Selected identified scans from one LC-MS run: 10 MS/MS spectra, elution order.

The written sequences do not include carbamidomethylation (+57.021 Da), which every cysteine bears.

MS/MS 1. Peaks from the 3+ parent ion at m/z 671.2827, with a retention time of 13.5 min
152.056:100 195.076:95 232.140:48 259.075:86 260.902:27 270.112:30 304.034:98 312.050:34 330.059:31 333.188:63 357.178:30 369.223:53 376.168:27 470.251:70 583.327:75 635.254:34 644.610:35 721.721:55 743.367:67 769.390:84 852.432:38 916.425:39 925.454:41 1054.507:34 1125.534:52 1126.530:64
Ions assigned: 232.140 -> y2 | 333.188 -> y3 | 470.251 -> y4 | 583.327 -> y5 | 769.390 -> y7 | 916.425 -> y8 | 852.432 -> y8-64 | 259.075 -> b2-17
Peptide candidates:
- QM(ox)ADTTSSEEM(ox)GELHTGR	90%
Calculated mass: 2010.8259 Da
Error: +0.2 ppm
Bond coverage: 6 of 17

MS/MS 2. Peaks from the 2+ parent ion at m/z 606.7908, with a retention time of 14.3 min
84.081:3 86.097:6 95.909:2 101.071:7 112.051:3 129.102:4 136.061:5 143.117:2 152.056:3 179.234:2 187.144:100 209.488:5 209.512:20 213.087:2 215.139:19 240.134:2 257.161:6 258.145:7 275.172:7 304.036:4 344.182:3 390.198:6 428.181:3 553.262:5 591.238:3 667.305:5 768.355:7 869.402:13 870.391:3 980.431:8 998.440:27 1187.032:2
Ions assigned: 275.172 -> y2 | 390.198 -> y3 | 553.262 -> y4 | 667.305 -> y5 | 768.355 -> y6 | 869.402 -> y7 | 998.440 -> y8 | 215.139 -> b2 | 344.182 -> b3 | 129.102 -> y1-18 | 257.161 -> y2-18 | 258.145 -> y2-17 | 980.431 -> y8-18 | 187.144 -> a2 | 84.081 -> K-17 immonium | 86.097 -> L/I immonium | 101.071 -> Q immonium
Peptide candidates:
- TIETTNYDQK	99%
Calculated mass: 1211.5670 Da
Error: +0.0 ppm
Bond coverage: 7 of 9

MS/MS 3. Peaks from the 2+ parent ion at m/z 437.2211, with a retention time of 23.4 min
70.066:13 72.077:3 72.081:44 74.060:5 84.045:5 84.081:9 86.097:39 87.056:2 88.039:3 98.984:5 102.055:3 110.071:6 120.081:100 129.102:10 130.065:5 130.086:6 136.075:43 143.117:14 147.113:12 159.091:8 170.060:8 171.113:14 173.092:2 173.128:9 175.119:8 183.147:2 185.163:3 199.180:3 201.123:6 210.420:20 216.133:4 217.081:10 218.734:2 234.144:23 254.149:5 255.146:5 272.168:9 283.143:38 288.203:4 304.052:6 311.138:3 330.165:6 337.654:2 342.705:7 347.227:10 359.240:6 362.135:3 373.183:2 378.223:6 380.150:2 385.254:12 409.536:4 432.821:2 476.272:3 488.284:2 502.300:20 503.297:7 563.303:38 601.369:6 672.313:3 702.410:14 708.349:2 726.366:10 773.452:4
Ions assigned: 147.113 -> y1 | 234.144 -> y2 | 347.227 -> y3 | 476.272 -> y4 | 563.303 -> y5 | 726.366 -> y6 | 311.138 -> b2 | 129.102 -> y1-18 | 130.086 -> y1-17 | 216.133 -> y2-18 | 708.349 -> y6-18 | 283.143 -> a2 | 173.128 -> int LS-28 | 201.123 -> int LS | 217.081 -> int SE | 330.165 -> int SEL | 84.045 -> E-18 immonium | 84.081 -> K-17 immonium | 86.097 -> L/I immonium | 102.055 -> E immonium | 120.081 -> F immonium | 136.075 -> Y immonium
Peptide candidates:
- FYSELSK	99%
Calculated mass: 872.4280 Da
Error: -0.4 ppm
Bond coverage: 6 of 6

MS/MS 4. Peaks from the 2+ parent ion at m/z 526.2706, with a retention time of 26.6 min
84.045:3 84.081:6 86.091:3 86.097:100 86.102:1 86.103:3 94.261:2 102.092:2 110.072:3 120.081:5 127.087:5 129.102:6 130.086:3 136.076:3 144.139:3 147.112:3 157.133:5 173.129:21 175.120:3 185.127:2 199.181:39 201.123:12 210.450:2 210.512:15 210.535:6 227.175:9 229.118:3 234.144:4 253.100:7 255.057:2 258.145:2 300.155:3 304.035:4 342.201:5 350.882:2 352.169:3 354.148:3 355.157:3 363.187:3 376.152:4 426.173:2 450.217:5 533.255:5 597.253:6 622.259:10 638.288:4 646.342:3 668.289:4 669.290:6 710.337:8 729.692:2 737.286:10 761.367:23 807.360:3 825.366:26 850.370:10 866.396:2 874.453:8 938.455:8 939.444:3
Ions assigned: 147.112 -> y1 | 363.187 -> y3 | 450.217 -> y4 | 597.253 -> y5 | 710.337 -> y6 | 825.366 -> y7 | 938.455 -> y8 | 227.175 -> b2 | 342.201 -> b3 | 129.102 -> y1-18 | 130.086 -> y1-17 | 258.145 -> y2-18 | 533.255 -> y5-64 | 646.342 -> y6-64 | 761.367 -> y7-64 | 807.360 -> y7-18 | 874.453 -> y8-64 | 199.181 -> a2 | 201.123 -> int LD-28 | 229.118 -> int LD | 376.152 -> int DIM(ox) | 84.045 -> E-18 immonium | 84.081 -> K-17 immonium | 86.097 -> L/I immonium
Peptide candidates:
- ILDIM(ox)SSEK	99%
Calculated mass: 1050.5267 Da
Error: -0.1 ppm
Bond coverage: 7 of 8

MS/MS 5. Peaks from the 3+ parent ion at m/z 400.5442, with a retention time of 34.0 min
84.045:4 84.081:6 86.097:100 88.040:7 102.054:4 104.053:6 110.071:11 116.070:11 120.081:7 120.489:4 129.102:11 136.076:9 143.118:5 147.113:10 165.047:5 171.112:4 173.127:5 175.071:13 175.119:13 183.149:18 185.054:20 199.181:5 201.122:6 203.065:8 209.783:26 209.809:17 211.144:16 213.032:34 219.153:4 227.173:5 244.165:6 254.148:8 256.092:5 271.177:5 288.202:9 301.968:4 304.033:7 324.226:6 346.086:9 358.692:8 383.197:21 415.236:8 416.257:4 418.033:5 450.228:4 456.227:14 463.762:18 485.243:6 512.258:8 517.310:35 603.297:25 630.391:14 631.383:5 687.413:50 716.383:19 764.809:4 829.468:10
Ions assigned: 175.119 -> y1 | 456.227 -> y4 | 603.297 -> y5 | 716.383 -> y6 | 358.692 -> y6^2 | 829.468 -> y7 | 415.236 -> y7^2 | 463.762 -> y8^2 | 203.065 -> b2 | 185.054 -> b2-18 | 256.092 -> b3-18 | 88.040 -> a1 | 175.071 -> a2 | 183.149 -> int PL-28 | 199.181 -> int LL-28 | 211.144 -> int PL | 227.173 -> int LL | 324.226 -> int PLL | 86.097 -> L/I immonium | 110.071 -> H immonium | 120.081 -> F immonium
Peptide candidates:
- DSAPLLFHGSR	99%
Calculated mass: 1198.6095 Da
Error: +1.1 ppm
Bond coverage: 7 of 10

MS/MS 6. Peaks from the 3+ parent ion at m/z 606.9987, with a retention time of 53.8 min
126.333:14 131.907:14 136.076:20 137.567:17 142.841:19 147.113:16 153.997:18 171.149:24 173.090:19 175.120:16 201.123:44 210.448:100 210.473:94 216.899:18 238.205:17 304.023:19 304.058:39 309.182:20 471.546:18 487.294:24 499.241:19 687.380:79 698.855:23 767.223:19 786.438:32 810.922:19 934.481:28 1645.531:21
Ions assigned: 175.120 -> y1 | 487.294 -> y4 | 687.380 -> y6 | 786.438 -> y7 | 810.922 -> y15^2 | 934.481 -> b9 | 171.149 -> a2
Peptide candidates:
- VVGQDHAVQVVAEAIQR	90%
Calculated mass: 1817.9748 Da
Error: -0.3 ppm
Bond coverage: 6 of 16

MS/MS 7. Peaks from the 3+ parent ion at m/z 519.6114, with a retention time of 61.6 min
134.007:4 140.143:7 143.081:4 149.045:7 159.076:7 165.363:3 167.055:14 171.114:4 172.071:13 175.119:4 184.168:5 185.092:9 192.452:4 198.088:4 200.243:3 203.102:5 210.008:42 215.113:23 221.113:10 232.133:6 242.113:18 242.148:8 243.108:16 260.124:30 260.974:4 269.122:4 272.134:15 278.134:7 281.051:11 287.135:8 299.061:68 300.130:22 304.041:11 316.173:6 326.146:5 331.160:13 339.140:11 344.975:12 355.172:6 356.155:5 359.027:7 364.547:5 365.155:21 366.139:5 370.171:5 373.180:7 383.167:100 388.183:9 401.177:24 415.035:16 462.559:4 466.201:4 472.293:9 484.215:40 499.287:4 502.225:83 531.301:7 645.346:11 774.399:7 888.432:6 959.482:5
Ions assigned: 175.119 -> y1 | 531.301 -> y4 | 645.346 -> y5 | 774.399 -> y6 | 888.432 -> y7 | 959.482 -> y8 | 143.081 -> b2 | 242.148 -> b3
Peptide candidates:
- AAVVSGLANENGLWR	90%
Calculated mass: 1555.8107 Da
Error: +1.1 ppm
Bond coverage: 8 of 14

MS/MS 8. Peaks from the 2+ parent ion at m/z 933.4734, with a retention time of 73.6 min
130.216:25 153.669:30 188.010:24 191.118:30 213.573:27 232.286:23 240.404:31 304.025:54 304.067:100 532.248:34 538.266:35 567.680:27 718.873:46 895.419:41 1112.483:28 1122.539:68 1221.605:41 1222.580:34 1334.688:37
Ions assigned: 895.419 -> y7 | 1122.539 -> y9 | 1221.605 -> y10 | 1334.688 -> y11 | 532.248 -> b5 | 191.118 -> a2
Peptide candidates:
- AFQNALVNLDIENNYK	90%
Calculated mass: 1864.9319 Da
Error: +0.2 ppm
Bond coverage: 4 of 15

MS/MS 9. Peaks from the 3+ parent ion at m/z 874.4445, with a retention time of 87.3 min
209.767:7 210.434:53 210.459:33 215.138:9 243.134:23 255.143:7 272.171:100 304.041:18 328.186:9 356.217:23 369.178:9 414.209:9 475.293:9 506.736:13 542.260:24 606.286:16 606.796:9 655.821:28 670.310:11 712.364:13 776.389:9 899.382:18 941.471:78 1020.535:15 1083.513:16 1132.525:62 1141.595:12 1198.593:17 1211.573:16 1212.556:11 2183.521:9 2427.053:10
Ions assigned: 272.171 -> y2 | 941.471 -> y9 | 1141.595 -> y11 | 1198.593 -> y12 | 414.209 -> b3 | 899.382 -> b8 | 506.736 -> b9^2 | 1083.513 -> b10 | 542.260 -> b10^2 | 1211.573 -> b11 | 606.286 -> b11^2 | 655.821 -> b12^2 | 712.364 -> b13^2 | 255.143 -> y2-17 | 670.310 -> y6-18 | 215.138 -> int EL-28 | 243.134 -> int EL | 369.178 -> int PGVD
Peptide candidates:
- REQPGDSELAQVLGSLPGVDVSDPR	90%
Calculated mass: 2620.3093 Da
Error: +0.9 ppm
Bond coverage: 10 of 24

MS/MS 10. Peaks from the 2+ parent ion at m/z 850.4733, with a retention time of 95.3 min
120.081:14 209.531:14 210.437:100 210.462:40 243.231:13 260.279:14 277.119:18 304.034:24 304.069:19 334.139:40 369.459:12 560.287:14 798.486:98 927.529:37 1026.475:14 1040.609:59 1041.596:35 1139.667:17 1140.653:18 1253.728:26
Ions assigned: 798.486 -> y8 | 927.529 -> y9 | 1040.609 -> y10 | 1139.667 -> y11 | 1253.728 -> y12 | 277.119 -> b2 | 334.139 -> b3 | 120.081 -> F immonium
Peptide candidates:
- FEGLNVLEPLAATGLR	90%
Calculated mass: 1698.9305 Da
Error: +0.9 ppm
Bond coverage: 7 of 15

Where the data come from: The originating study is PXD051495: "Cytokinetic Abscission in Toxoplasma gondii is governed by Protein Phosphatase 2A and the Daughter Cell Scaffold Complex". Derived from Toxoplasma gondii. For digestion, trypsin was used. What were the spectra measured on? Q Exactive HF.